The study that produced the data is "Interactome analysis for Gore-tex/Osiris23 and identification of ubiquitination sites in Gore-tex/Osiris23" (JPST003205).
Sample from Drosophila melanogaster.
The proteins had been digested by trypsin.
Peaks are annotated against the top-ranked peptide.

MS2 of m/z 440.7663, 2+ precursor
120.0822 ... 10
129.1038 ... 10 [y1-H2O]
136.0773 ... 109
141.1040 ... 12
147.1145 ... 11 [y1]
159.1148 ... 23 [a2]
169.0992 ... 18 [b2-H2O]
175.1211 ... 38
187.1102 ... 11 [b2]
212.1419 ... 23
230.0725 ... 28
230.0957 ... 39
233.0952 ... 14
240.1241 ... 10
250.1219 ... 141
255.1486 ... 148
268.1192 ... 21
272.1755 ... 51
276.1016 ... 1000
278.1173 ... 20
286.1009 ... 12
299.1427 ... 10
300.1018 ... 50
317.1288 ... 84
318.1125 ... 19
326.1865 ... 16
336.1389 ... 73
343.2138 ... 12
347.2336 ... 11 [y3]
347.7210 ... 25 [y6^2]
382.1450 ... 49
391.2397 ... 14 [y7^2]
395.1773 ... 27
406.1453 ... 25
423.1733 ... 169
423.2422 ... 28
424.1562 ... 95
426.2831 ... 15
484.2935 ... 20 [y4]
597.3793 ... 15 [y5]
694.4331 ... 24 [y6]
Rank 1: VSPLHSLK (90%)
Chemical formula: C40H69N11O11; Bond coverage: 6 of 7; From protein: Prolyl endopeptidase (Dmel\CG5355, Q9VKW5); Stretches of unproven order: S6-L7